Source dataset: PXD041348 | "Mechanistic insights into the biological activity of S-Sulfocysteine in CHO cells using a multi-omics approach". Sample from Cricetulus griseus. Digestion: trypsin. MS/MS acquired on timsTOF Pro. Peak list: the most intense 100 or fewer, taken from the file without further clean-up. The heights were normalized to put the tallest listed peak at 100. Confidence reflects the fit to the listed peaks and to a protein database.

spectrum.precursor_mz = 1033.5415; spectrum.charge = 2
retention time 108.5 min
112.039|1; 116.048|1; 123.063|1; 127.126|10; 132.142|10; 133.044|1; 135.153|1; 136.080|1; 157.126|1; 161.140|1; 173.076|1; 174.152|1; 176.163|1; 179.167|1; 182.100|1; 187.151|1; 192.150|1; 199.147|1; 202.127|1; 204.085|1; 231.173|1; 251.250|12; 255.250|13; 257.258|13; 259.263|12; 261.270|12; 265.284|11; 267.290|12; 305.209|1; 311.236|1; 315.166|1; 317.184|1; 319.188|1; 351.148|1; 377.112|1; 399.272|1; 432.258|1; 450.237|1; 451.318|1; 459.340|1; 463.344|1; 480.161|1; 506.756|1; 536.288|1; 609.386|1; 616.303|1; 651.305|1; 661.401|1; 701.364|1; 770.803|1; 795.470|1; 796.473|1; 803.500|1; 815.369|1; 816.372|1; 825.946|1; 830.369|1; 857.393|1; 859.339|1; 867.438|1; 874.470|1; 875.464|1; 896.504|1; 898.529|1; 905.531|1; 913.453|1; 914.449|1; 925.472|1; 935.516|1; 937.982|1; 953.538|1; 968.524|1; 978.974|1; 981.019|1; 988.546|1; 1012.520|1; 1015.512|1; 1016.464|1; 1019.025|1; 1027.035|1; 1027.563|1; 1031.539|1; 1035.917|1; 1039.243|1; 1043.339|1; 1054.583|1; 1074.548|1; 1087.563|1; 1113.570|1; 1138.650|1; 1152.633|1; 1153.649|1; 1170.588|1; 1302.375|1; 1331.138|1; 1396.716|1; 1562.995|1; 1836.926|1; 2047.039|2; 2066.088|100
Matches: {"(tmtpro)-C(cam)ADYVVTGTWSAK(tmtpro)": "low"}
Annotation: 127.126 = reporter, 132.142 = reporter, 133.044 = imm(C(cam)), 135.153 = reporter, 451.318 = y(1), 536.288 = b(2), 609.386 = y(3), 651.305 = b(3), 795.470 = y(4), 796.473 = y(4) iso1, 896.504 = y(5), 913.453 = b(5), 914.449 = b(5) iso1, 935.516 = y(6)-H2O, 953.538 = y(6), 1012.520 = b(6), 1054.583 = y(7), 1113.570 = b(7), 1153.649 = y(8), 1170.588 = b(8), 2066.088 = prec